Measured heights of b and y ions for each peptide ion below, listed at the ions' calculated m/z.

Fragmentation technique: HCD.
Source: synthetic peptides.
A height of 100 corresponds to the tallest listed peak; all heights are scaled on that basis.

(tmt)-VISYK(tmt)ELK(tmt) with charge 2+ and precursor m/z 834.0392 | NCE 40
329.24 100 b1
376.28 69 y1
442.32 44 b2
488.33 6 y4^2
489.36 33 y2
529.35 30 b3
589.86 10 b6^2
613.38 8 y6^2
618.40 25 y3
669.92 15 y7^2
692.42 15 b4
975.66 19 y4
1049.68 19 b5
1138.72 14 y5
1178.72 31 b6
1225.76 35 y6
1291.80 9 b7
1338.84 28 y7

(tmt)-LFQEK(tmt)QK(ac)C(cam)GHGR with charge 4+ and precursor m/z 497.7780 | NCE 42
175.12 58 y1
185.10 20 y3^2
213.61 5 y4^2
232.14 43 y2
293.63 5 y5^2
343.25 100 b1
369.20 31 y3
378.68 3 y6^2
414.56 1 y8^3
426.22 79 y4
490.32 81 b2
552.84 51 b5^2
586.25 76 y5
616.87 42 b6^2
618.38 40 b3
621.34 10 y8^2
685.86 4 y9^2
701.93 4 b7^2
747.42 15 b4
756.36 21 y6
884.42 6 y7

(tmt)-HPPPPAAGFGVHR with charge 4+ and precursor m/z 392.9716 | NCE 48
156.59 4 y2^2
175.12 29 y1
184.12 6 b1^2
232.64 18 b2^2
281.17 13 b3^2
312.18 11 y2
329.70 3 b4^2
367.23 100 b1
411.25 3 y3
413.74 2 b6^2
464.28 14 b2
468.27 12 y4
615.34 1 y5
672.36 3 y6
743.39 3 y7
814.43 3 y8

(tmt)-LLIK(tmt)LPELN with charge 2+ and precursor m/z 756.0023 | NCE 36
133.06 3 y1
246.14 5 y2
343.25 39 b1
456.34 38 b2
463.84 49 b4^2
472.24 12 y4
520.39 67 b5^2
568.91 3 b6^2
569.42 29 b3
585.32 4 y5
633.43 100 b7^2
689.98 36 b8^2
926.68 19 b4
942.58 18 y6
1039.76 14 b5
1055.67 15 y7
1168.75 15 y8
1265.86 3 b7

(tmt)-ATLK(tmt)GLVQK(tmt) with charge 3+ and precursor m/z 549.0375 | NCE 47
301.21 95 b1
302.21 9 y3^2
376.28 95 y1
402.26 100 b2
436.80 21 b4^2
465.31 45 b5^2
504.33 75 y2
515.34 42 b3
521.85 44 b6^2
565.89 8 y6^2
571.39 13 b7^2
603.40 40 y3
622.43 8 y7^2
635.42 6 b8^2
672.95 11 y8^2
716.49 22 y4
773.51 53 y5
872.60 5 b4
929.62 11 b5
1042.70 6 b6

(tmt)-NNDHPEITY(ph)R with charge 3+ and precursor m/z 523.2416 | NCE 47
175.12 23 y1
344.21 19 b1
355.67 7 b4^2
418.15 7 y2
458.26 24 b2
468.72 2 b6^2
519.20 18 y3
573.28 100 b3
632.28 28 y4
710.34 7 b4
761.32 13 y5
858.38 13 y6